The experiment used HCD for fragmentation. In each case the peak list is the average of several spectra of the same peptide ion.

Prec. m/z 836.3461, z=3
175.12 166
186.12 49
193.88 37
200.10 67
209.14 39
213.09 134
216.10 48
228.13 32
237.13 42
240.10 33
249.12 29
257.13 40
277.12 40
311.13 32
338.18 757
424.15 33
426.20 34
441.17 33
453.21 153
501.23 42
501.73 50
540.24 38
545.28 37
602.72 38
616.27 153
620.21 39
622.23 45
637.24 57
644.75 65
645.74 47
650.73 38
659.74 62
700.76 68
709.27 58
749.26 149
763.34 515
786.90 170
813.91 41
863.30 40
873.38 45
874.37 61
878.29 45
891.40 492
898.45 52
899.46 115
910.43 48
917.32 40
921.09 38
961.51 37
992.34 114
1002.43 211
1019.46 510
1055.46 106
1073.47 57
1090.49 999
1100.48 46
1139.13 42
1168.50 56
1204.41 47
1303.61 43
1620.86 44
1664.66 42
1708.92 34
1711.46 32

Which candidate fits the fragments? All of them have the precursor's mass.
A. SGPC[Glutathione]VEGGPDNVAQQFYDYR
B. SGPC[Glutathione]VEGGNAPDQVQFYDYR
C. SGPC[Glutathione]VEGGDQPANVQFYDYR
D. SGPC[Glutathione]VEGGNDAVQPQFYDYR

Option: A; peptide: SGPC[Glutathione]VEGGPDNVAQQFYDYR. b and y ion matches: 12 for A, 9 for B, 9 for C and 9 for D.

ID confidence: almost certain, 99%
Peaks accounted for:
mz,ion
1090.49,y8
338.18,y2
763.34,y5
1019.46,y7
891.40,y6
1002.43,y7-NH3
175.12,y1
453.21,y3
616.27,y4
749.26,b5
213.09,int(PD)
992.34,b8
200.10,int(AQ)
874.37,y6-NH3
1073.47,y8-NH3
501.73,y7-H2O++ isotope
873.38,y6-H2O
878.29,b6
1303.61,y10
501.23,y7-H2O++
257.13,int(QQ)
917.32,b7-H2O
426.20,int(PDNV)
311.13,int(FY)